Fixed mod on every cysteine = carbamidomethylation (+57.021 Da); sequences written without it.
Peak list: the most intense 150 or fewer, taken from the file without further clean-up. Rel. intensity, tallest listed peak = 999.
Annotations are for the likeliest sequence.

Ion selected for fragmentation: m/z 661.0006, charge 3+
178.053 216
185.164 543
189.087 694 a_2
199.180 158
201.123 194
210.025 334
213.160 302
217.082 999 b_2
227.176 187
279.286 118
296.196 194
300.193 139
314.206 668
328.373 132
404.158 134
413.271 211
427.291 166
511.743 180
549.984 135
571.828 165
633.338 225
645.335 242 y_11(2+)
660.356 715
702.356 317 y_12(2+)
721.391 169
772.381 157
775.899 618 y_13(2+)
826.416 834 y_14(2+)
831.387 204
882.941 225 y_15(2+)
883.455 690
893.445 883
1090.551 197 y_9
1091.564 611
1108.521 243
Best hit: SEITFNAQLEQSTEQKK
Confidence: 90%
Close rivals: none
Intensity explained: 34% | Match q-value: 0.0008 | Measured neutral mass: 1979.980 Da | Order taken from the database: S1-E2, A7-Q8, L9-K17

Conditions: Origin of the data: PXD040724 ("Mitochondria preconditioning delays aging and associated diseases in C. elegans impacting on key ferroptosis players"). The analysed material came from Caenorhabditis elegans. The sample: material: whole worms; extract: tryptic digest of worm lysate. Digestion protease: trypsin. MS/MS acquired on Q Exactive.